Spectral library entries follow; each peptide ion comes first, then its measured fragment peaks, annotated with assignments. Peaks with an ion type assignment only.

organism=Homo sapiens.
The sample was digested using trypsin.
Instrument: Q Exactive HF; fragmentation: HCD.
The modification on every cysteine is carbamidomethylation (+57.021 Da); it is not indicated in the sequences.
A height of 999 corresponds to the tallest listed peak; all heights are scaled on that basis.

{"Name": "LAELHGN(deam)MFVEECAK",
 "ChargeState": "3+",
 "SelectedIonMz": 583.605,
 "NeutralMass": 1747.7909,
 "ms2": [[129.102, 276, "y1-H2O"], [130.086, 111, "y1-NH3"], [133.043, 94, "Imm-C(cam)"], [147.113, 217, "y1"], [157.134, 300, "a2"], [185.128, 198, "b2"], [195.088, 107, "HG internal"], [201.124, 113, "y2-NH3"], [218.150, 193, "y2"], [229.117, 91, "VE internal"], [251.150, 107, "LH internal"], [362.184, 83, "ELH-H2O internal"], [378.180, 484, "y3"], [380.193, 112, "ELH internal"], [401.110, 141, "EEC-H2O internal"], [419.123, 81, "EEC internal"], [451.227, 80, "AELH internal"], [489.213, 151, "y4-H2O"], [507.223, 375, "y4"], [536.317, 90, "a5"], [564.317, 103, "b5"], [618.254, 283, "y5-H2O"], [621.334, 96, "b6"], [636.266, 999, "y5"], [661.781, 240, "y11++"], [735.329, 600, "y6"], [839.403, 82, "a8"], [867.405, 410, "b8"], [882.403, 273, "y7"], [1013.451, 172, "y8"], [1014.466, 254, "b9"], [1128.480, 71, "y9"], [1185.495, 244, "y10"]]}
Probability: 0.98